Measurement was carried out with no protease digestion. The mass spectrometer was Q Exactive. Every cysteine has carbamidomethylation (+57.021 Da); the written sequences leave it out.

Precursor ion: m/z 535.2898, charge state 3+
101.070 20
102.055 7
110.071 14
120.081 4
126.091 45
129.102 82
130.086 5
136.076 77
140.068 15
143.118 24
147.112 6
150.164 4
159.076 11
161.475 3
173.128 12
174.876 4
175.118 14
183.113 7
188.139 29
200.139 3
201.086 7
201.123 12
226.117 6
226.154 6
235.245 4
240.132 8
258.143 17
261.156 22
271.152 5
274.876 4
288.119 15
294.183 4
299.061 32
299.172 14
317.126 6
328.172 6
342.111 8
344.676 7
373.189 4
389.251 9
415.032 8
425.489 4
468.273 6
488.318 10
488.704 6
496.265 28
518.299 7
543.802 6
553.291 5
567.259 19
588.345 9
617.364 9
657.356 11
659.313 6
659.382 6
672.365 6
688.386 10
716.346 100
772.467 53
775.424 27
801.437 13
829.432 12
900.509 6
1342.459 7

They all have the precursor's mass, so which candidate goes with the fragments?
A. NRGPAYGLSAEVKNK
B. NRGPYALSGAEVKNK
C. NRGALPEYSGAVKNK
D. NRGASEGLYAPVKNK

NRGPAYGLSAEVKNK, candidate A.

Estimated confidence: 0.99
What each peak is:
  716.35 b7
  129.10 y1-H2O
  136.08 immonium Y
  496.27 b5
  775.42 y7
  261.16 y2
  258.14 internal-GLS
  288.12 internal-SAE
  801.44 a8
  829.43 b8
  688.39 y6
  488.32 y4
  389.25 y3
  617.36 y5
  240.13 internal-GLS-H2O
  102.06 immonium E
  659.31 b6
  226.12 internal-GPA
  147.11 y1
  672.37 b13 2+
  328.17 b3
  130.09 y1-NH3
  271.15 b2